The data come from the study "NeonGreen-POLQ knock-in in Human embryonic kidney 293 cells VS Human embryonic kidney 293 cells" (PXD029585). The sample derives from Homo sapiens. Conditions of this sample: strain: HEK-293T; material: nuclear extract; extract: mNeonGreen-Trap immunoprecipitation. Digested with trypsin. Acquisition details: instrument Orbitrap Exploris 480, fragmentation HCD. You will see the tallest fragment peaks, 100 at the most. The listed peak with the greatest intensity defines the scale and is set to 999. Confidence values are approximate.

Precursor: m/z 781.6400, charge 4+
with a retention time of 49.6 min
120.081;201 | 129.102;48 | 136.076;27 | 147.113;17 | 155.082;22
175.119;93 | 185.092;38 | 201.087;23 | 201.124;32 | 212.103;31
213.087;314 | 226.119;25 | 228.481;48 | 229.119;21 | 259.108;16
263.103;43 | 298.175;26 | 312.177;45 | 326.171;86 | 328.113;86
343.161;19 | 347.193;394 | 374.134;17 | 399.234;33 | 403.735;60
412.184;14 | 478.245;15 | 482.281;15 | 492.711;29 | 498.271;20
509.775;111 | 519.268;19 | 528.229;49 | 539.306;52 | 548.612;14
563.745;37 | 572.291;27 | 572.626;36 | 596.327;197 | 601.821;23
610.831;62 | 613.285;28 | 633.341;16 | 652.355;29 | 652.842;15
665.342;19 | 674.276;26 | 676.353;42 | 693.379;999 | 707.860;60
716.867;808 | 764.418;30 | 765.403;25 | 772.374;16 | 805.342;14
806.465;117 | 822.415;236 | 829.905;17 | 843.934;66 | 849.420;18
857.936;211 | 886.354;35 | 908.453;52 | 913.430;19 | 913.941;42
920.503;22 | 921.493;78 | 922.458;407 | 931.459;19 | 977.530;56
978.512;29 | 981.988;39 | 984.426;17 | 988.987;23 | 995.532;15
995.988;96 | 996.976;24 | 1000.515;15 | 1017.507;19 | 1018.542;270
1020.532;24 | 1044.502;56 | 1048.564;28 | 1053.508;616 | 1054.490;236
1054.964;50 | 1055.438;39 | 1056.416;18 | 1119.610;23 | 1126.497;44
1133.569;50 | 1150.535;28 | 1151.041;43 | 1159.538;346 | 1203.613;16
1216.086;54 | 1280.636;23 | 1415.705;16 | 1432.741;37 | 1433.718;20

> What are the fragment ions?
175.12 y1, 312.18 y2, 482.28 y4, 539.31 y5, 596.33 y6, 693.38 y7, 347.19 y7^2, 806.47 y8, 403.74 y8^2, 921.49 y9, 1018.54 y10, 509.78 y10^2, 1133.57 y11, 1280.64 y12, 399.23 b3, 995.53 b9, 498.27 b9^2, 610.83 b11^2, 1432.74 b13, 716.87 b13^2, 478.25 b13^3, 765.40 b14^2, 822.42 b15^2, 548.61 b15^3, 857.94 b16^2, 572.29 b16^3, 922.46 b17^2, 995.99 b18^2, 1053.51 b19^2, 1159.54 b21^2, 1216.09 b22^2, 676.35 y7-17, 977.53 b9-18, 978.51 b9-17, 1203.61 b11-17, 601.82 b11-18^2, 1415.71 b13-17, 707.86 b13-18^2, 849.42 b16-17^2, 913.94 b17-17^2, 1044.50 b19-18^2, 1150.54 b21-18^2, 1151.04 b21-17^2, 155.08 int(PG), 185.09 int(PD-28), 201.09 int(AE), 201.12 int(DL-28), 212.10 int(PN), 213.09 int(PD), 226.12 int(PQ), 229.12 int(DL), 263.10 int(FD), 326.17 int(PDL), 328.11 int(DPD), 412.18 int(PNAE), 519.27 int(PGGGLH), 674.28 int(PNAEFD), 120.08 immonium F, 572.63 b16^3 M+1

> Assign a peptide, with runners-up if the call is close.
ELRPQGSARPQPDPNAEFDPDLPGGGLHR
Chance of being right: 0.99
Other contenders: none close

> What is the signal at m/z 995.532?
The peak at m/z 995.532 is b9: the first 9 residues (ELRPQGSAR), charge 1+.